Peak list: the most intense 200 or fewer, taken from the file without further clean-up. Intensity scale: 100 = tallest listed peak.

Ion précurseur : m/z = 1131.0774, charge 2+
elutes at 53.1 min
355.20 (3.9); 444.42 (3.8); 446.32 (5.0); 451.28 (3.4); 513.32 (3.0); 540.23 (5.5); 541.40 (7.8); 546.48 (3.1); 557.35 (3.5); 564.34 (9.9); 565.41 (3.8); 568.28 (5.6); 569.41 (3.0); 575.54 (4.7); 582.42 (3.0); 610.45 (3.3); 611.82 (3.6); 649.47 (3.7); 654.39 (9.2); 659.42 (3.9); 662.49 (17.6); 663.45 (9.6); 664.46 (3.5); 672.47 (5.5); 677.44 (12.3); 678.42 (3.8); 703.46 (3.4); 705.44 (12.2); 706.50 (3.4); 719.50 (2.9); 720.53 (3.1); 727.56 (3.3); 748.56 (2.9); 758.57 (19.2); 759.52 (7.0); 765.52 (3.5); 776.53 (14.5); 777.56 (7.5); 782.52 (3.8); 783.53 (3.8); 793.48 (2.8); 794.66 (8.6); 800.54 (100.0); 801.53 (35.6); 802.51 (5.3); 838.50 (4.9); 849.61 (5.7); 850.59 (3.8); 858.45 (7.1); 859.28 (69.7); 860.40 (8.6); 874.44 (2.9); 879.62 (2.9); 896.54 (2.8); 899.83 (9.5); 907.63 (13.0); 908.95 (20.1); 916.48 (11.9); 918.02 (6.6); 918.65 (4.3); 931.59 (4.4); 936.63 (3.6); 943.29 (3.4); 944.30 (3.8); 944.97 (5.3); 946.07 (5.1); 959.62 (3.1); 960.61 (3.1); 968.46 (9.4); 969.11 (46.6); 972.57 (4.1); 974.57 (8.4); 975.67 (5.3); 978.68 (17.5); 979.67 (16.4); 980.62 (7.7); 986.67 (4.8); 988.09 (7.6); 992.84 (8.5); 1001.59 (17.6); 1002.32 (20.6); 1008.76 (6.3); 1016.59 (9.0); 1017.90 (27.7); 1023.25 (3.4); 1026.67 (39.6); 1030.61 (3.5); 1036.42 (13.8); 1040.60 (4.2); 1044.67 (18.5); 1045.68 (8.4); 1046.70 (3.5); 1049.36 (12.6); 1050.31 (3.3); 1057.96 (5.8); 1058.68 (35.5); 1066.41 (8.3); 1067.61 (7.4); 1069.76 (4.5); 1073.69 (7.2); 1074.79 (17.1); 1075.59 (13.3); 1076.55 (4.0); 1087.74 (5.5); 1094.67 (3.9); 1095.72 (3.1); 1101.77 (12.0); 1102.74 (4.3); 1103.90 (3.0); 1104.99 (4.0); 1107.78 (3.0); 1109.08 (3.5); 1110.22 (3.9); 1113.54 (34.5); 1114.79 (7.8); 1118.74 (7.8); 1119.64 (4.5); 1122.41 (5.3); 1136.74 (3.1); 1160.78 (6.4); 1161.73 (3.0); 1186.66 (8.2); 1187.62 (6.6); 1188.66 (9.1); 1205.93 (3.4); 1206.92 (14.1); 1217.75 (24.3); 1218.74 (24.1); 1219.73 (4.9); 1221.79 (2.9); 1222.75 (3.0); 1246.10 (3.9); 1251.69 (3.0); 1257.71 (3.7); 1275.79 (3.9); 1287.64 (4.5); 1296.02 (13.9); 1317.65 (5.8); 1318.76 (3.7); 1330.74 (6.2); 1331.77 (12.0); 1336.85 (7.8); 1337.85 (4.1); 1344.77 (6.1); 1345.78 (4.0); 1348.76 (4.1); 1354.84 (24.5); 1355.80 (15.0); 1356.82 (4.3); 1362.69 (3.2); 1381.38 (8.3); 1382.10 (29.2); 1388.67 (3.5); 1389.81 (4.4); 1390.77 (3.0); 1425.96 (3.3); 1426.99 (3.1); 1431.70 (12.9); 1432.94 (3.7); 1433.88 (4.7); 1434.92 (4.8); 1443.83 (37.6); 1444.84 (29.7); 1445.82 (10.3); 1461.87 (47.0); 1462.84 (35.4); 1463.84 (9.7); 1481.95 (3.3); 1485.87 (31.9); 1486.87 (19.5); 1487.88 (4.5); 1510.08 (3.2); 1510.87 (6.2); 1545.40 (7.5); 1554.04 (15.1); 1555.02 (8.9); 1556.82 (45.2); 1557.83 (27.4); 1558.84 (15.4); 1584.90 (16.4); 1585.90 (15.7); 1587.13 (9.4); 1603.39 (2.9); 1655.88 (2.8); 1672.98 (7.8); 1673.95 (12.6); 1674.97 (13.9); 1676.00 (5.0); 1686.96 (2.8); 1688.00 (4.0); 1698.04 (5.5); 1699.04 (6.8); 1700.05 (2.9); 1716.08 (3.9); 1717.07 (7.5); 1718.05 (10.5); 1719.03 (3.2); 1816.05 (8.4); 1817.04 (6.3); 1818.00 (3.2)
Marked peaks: y3 (446.32), b5-H2O (546.48), b5 (564.34), b5 iso1 (565.41), y4 (575.54), a6 (649.47), b6-H2O (659.42), b6 (677.44), b6 iso1 (678.42), y5 (703.46), a7 (748.56), b7-H2O (758.57), b7-H2O iso1 (759.52), b7 (776.53), b7 iso1 (777.56), y6-H2O (782.52), y6-NH3 (783.53), y6 (800.54), y6 iso1 (801.53), a8 (879.62), b8 (907.63), y8 (986.67), b18++ (1001.59), a9 (1016.59), b9 (1044.67), b9 iso1 (1045.68), y9 (1073.69), y19++ (1074.79), b10 (1101.77), b10 iso1 (1102.74), b11 (1188.66), y11 (1217.75), b12-H2O (1257.71), b12 (1275.79), y12-H2O (1336.85), b13-H2O (1344.77), b13-H2O iso1 (1345.78), y12 (1354.84), y12 iso1 (1355.80), b13 (1362.69), b14-H2O (1443.83), b14-H2O iso1 (1444.84), b14 (1461.87), b14 iso1 (1462.84), y13 (1485.87), y13 iso1 (1486.87), y14 (1584.90), y14 iso1 (1585.90), b16 (1686.96), y15 (1698.04), y15 iso1 (1699.04), b17 (1816.05)
Peptide call: IPDTHLVMHGSSSVPQEWLK [near certain, 99%]
Molecular formula: C101H157N27O30S
Monoisotopic mass: 2260.1310 Da
Precursor error: +4.1 ppm
Explained intensity: 37%
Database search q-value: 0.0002
From protein: Fructose-1,6-bisphosphate aldolase (BAE27_14750, A0A1E7YIX5)
Position in protein: 224-243
Organism: Acidithiobacillus caldus
Measured neutral mass: 2260.140 Da
Residues the ladder does not order: P2-H5, L19-K20

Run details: Organism(s): Acidithiobacillus caldus. Experimental condition: strain: DSM 8584; genome: GCF_000175575.2; setting: axenic continuous culture, 38 °C; medium: Mackintosh basal salt medium with 5 mM potassium tetrathionate, pH 2.0. The proteins were cleaved with trypsin. Data were collected with CID fragmentation on LTQ Orbitrap Elite. Fragment m/z values are accurate only to about 0.5.